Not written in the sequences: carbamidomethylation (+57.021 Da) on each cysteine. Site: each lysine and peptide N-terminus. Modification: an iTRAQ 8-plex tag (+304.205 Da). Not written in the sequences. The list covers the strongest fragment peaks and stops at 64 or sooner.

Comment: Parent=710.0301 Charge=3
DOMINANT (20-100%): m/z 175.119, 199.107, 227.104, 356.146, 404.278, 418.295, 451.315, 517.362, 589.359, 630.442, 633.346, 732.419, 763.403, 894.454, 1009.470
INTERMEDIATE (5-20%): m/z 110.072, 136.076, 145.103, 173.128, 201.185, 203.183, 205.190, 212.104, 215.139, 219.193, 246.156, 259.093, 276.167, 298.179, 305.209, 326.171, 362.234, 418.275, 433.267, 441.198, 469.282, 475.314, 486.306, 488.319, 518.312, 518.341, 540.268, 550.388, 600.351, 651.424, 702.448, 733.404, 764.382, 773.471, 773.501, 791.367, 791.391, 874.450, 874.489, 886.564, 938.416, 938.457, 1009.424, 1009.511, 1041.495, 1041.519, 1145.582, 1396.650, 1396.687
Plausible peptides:
1) VNDVPEEFMYNPLTR	0.99
Calculated monoisotopic mass: 2127.0613 Da; Precursor error: +3.3 ppm; Matched intensity: 41%; Cleavages seen: 10 of 14; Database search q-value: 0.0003; Measured neutral mass: 2127.068 Da; Order not fixed by the main ion series: N2-D3, P5-E7, P12-L13
Labelled peaks:
m/z 175.119: y1
m/z 276.167: y2
m/z 486.306: y4
m/z 600.351: y5
m/z 763.403: y6
m/z 894.454: y7
m/z 1041.519: y8
m/z 1396.650: y11
m/z 404.278: b1
m/z 633.346: b3
m/z 732.419: b4
m/z 469.282: y4-NH3
m/z 326.171: VPE internal
m/z 356.146: PEE internal
m/z 441.198: DVPE internal
m/z 136.076: Y immonium

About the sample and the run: The sample under study is from Felis catus. Sample details: time: 7 days post-infection. Digestion enzyme: trypsin. The peptides were measured on TripleTOF 5600.